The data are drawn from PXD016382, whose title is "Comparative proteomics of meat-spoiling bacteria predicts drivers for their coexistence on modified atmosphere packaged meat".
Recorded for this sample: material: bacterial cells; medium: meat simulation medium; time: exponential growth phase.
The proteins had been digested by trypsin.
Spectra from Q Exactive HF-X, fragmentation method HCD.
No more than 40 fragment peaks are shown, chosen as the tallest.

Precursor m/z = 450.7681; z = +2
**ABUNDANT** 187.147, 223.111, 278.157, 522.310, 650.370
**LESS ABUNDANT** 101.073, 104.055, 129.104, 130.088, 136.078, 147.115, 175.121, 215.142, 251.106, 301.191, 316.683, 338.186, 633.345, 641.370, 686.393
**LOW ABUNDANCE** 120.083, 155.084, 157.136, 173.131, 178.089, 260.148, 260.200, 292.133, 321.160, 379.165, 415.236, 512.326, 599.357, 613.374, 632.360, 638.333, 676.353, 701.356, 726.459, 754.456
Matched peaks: 147.115 = y1 +K, 301.191 = y3 +PG, 415.236 = y4 +N, 599.357 = y6 +AL, 686.393 = y7 +S, 215.142 = b2 +TL, 129.104 = y1-H2O, 130.088 = y1-NH3, 187.147 = a2
Likeliest peptide: TLSALNPGK
Confidence: 99%
Precursor mass error: +15.5 ppm
Share of listed intensity explained: 30%
Bonds covered: 5 of 8
Neutral mass: 899.522 Da
Order not fixed by the main ion series: T1-L2, A4-L5, P7-G8